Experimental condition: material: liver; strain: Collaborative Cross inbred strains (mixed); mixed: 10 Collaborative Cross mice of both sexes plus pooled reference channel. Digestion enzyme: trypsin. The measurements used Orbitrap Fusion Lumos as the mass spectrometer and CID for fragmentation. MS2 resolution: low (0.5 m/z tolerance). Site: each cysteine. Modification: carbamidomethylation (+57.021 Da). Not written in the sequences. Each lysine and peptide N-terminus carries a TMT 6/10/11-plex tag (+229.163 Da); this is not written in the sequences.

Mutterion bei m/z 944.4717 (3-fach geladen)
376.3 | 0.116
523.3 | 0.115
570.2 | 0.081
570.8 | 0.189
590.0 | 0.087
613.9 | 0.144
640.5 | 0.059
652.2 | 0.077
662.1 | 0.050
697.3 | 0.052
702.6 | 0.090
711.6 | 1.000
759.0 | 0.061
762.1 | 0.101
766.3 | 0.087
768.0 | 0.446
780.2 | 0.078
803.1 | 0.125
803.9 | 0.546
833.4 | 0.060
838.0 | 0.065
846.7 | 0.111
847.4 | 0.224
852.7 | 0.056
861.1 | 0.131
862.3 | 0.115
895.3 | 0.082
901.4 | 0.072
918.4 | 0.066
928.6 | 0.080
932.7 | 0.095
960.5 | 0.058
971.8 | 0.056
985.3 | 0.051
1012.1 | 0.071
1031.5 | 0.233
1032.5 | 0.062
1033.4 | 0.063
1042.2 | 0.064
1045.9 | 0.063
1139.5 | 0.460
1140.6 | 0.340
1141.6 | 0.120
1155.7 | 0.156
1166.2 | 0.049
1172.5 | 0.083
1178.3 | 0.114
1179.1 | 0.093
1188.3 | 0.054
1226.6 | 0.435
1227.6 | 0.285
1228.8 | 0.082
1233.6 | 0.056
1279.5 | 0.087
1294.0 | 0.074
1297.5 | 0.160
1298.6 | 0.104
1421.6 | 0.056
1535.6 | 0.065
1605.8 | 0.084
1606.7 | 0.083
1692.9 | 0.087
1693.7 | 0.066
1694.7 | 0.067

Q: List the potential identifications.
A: NCEEVGLFNELASPFENEFK
Chance of being right: 0.99
Alternatives: none found

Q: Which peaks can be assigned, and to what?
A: b10++ (711.6); b12++ (803.9); y7 (1139.5); b11++ (768.0); y8 (1226.6); y7 M+1 (1140.6); y8 M+1 (1227.6); b7 (1031.5); b13++ (847.4); y9 (1297.5); y8++ (613.9); b5 (861.1); y1 (376.3); y2 (523.3); b8 (1178.3); y9 M+1 (1298.6); b4 (762.1); b10-H2O++ (702.6); y9-H2O (1279.5); y4 (766.3); b13 (1692.9); b12 (1605.8); b12 M+1 (1606.7); y5 or b14++ (895.3); y7++ (570.2); y3 (652.2); b6 (918.4); b13 M+1 (1693.7); b13-H2O++ (838.0); b16++ (1033.4); b7 M+1 (1032.5); a5 (833.4); b10 (1421.6)

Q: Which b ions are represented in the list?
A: b4, b5, b6, b7, b8, b10, b11, b12, b13 and b16.

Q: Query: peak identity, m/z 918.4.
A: m/z 918.4, ion b6, the first 6 residues (NCEEVG), charge 1+.